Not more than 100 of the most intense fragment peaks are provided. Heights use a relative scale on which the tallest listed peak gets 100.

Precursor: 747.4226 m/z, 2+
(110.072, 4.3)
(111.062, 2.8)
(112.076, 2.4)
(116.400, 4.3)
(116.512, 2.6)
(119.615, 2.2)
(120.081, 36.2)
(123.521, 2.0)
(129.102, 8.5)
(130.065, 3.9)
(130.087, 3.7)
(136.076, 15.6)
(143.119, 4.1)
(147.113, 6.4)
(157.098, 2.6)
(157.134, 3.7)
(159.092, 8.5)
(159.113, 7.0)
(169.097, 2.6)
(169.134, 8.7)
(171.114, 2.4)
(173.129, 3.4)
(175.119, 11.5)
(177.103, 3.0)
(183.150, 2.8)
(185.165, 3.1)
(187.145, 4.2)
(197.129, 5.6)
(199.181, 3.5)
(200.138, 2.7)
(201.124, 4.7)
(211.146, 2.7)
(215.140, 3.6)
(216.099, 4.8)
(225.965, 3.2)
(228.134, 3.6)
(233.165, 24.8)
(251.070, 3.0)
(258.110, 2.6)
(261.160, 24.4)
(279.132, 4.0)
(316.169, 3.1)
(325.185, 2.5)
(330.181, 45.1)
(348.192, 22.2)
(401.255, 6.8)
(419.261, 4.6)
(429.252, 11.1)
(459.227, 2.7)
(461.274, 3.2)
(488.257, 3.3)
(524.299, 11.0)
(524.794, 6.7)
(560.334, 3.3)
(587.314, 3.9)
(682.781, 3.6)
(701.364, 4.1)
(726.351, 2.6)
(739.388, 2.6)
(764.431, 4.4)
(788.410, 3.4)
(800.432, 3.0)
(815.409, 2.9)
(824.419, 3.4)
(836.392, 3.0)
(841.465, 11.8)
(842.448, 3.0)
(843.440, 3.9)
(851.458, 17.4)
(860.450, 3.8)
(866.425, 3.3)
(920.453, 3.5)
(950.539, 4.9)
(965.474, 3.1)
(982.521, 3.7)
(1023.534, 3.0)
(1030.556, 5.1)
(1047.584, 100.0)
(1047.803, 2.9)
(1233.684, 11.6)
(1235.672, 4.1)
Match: LFSVPVSGFVNSLK (confidence 0.99)
Modified residues: none
Monoisotopic mass: 1492.8290 Da
Error: +1.1 ppm
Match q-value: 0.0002
Neutral mass: 1492.831 Da
Assignments: 1047.584 (y10), 330.181 (b3-H2O), 120.081 (imm(F)), 233.165 (a2), 261.160 (b2), 348.192 (b3), 851.458 (y8), 1233.684 (y12), 429.252 (b4-H2O), 524.299 (y10²⁺), 169.134 (VP-CO internal), 129.102 (y1-H2O), 147.113 (y1), 197.129 (VP internal), 1030.556 (y10-NH3), 950.539 (y9), 201.124 (SL internal), 764.431 (y7), 130.087 (y1-NH3), 173.129 (SL-CO internal), 560.334 (y5), 461.274 (y4)

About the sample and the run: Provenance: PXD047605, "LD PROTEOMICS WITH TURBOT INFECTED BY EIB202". organism=Scophthalmus maximus. Sample conditions: material: liver lipid droplets; time: 48 hours post-injection; treatment: PBS injection (control). Peptides were produced with trypsin as the protease. Peptides were fragmented with HCD and the spectra were recorded on Q Exactive HF.